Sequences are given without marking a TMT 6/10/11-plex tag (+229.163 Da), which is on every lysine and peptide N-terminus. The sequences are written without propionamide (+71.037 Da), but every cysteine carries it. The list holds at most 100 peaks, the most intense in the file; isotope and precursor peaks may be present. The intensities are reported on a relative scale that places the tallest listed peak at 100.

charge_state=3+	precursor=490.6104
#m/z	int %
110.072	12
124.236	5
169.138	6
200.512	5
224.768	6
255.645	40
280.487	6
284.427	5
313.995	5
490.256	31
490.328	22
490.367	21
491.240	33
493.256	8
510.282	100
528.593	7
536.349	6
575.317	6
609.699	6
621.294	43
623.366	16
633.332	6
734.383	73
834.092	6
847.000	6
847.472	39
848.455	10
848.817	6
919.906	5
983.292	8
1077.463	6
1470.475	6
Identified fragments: 510.282 y4, 255.645 y4^2+, 623.366 y5 +L, 621.294 b3 +EMM, 734.383 b4 +L, 847.472 b5 +L, 493.256 y4-NH3, 110.072 immonium H
Match: EMMLLLPTHR (confidence 0.90)
Modified residues: only the fixed ones
Monoisotopic mass: 1468.8097 Da
Mass error: -0.2 ppm
Matched intensity: 59%
Backbone bonds with an ion: 4 of 9
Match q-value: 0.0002
Source protein: Dedicator of cytokinesis protein 3 (Dock3, Q8CIQ7)
Protein's organism: Mus musculus
Neutral mass: 1468.809 Da
Residues the ladder does not order: E1-M3, P7-R10

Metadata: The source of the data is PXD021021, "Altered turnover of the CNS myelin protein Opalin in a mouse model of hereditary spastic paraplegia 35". The sample was taken from Mus musculus. The sample: material: brain myelin; mixed conditions: wild type and FA2H knockout at 6, 13 and 17 months. Digestion of the proteins employed trypsin. Acquisition was done on LTQ Orbitrap Velos. Processing: isotope clusters collapsed and converted to charge 1; other peaks left as measured.